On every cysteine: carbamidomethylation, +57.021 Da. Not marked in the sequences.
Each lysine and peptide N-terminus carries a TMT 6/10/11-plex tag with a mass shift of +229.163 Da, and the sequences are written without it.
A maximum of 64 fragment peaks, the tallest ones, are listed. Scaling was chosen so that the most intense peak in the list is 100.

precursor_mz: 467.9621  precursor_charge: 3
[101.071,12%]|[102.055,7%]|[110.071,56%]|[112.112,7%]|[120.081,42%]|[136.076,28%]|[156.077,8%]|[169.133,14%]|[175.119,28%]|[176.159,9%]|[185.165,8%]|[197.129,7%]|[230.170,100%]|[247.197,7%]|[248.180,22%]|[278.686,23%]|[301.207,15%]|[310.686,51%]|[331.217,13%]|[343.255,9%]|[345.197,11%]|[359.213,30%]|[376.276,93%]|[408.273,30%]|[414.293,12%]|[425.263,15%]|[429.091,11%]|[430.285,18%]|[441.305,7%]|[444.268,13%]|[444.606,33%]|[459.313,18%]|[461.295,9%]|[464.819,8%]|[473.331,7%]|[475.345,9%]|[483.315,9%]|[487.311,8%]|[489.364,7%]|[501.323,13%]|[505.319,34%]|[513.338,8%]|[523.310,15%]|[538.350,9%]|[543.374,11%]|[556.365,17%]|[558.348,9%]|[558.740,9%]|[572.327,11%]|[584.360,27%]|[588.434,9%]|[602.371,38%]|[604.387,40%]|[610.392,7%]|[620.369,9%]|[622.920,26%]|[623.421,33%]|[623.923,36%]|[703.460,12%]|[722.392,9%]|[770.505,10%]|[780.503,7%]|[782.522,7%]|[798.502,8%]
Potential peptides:
* ALSTPVVEK | 0.99
Calculated mass: 1400.8645 Da
Matched intensity: 34%
Backbone bonds with an ion: 8 of 8
Measured neutral mass: 1400.864 Da
Stretches of unproven order: none
Assignments: 102.055 is E immonium, 230.170 is cleaved tag, 301.207 is b(1), 376.276 is y(1), 414.293 is b(2), 473.331 is a(3), 483.315 is b(3)-H2O, 487.311 is y(2)-H2O, 501.323 is b(3), 505.319 is y(2), 584.360 is b(4)-H2O, 602.371 is b(4), 604.387 is y(3), 703.460 is y(4)

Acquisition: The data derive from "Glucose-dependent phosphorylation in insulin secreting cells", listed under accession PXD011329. The origin of the sample is Rattus norvegicus. Recorded for this sample: strain: INS-1E; material: cell lysate; medium: Krebs-Ringer bicarbonate HEPES buffer; multiplexed conditions: high glucose 16.7 mM and low glucose 2.5 mM at 5, 30 and 60 min. The proteins were cleaved with trypsin. Spectra from LTQ Orbitrap Elite.